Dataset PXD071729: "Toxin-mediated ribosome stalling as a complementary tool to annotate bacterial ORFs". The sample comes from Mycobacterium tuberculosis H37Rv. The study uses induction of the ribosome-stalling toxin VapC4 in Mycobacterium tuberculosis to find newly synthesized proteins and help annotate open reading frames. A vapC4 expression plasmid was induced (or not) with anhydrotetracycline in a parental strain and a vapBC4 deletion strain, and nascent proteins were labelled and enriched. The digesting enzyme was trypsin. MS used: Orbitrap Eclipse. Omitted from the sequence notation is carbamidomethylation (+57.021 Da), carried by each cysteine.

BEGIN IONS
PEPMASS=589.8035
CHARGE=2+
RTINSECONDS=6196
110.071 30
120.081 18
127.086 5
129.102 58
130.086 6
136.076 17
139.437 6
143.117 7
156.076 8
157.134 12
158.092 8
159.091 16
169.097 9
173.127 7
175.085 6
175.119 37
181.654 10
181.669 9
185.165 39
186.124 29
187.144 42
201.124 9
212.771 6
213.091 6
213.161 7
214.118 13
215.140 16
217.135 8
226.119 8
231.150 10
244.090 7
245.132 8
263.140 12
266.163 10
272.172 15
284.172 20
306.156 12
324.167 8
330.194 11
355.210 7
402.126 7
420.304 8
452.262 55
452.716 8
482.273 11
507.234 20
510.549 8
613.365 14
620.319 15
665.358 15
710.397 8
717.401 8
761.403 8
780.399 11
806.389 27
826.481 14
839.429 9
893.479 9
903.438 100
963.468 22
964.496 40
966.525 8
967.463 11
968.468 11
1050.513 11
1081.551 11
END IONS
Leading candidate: KFPGEISGGMR
ID confidence: confident, 99%
Calculated monoisotopic mass: 1177.5914 Da | Error: +0.9 ppm | Cleavages seen: 7 of 10 | Protein: Probable ribonucleotide transport ATP-binding protein mkl (mkl, P9WQL5) | Location: 159-169
Peak labels:
120.08 → immonium F
158.09 → y1-NH3+
175.12 → y1+
306.16 → y2+
355.21 → b3-H2O+
507.23 → y5+
620.32 → y6+
806.39 → y8+
903.44 → y9+
1050.51 → y10+